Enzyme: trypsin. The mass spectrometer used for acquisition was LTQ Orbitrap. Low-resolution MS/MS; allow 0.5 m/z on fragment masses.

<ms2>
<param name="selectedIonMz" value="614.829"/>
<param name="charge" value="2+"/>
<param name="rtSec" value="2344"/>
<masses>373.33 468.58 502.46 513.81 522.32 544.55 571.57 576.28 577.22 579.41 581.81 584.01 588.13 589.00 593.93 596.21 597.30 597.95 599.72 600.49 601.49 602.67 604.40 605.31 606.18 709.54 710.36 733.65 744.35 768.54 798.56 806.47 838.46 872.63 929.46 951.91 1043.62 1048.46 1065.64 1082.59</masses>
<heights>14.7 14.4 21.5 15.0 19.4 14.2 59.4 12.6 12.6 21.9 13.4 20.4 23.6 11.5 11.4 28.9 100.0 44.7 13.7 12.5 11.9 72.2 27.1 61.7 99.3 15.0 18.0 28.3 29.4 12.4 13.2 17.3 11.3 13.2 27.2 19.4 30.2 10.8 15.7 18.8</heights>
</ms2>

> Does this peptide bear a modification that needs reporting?
Modifications to report: none.

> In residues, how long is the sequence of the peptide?
Length: 11 residues.

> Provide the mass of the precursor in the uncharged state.
Applying (m/z − 1.00728) × 2 yields 1227.643 Da.

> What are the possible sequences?
ANNGQELEILK, probability 99%

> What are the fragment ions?
373.33 -> y3, 502.46 -> y4, 744.35 -> y6, 872.63 -> y7, 929.46 -> y8, 1043.62 -> y9, 522.32 -> y9^2+, 579.41 -> y10^2+, 1082.59 -> b10, 596.21 -> b6-H2O, 597.30 -> b6-NH3, 710.36 -> b7-NH3, 838.46 -> b8-H2O, 1065.64 -> b10-NH3, 606.18 -> prec-H2O^2+

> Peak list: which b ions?
b10.

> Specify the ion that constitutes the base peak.
It is b6-NH3 at m/z 597.30: the first 6 residues (ANNGQE), charge 1+ after loss of ammonia.

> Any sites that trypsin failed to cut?
No site was missed.

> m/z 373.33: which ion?
Peak m/z 373.33 -> y3: the last 3 residues (ILK), charge 1+.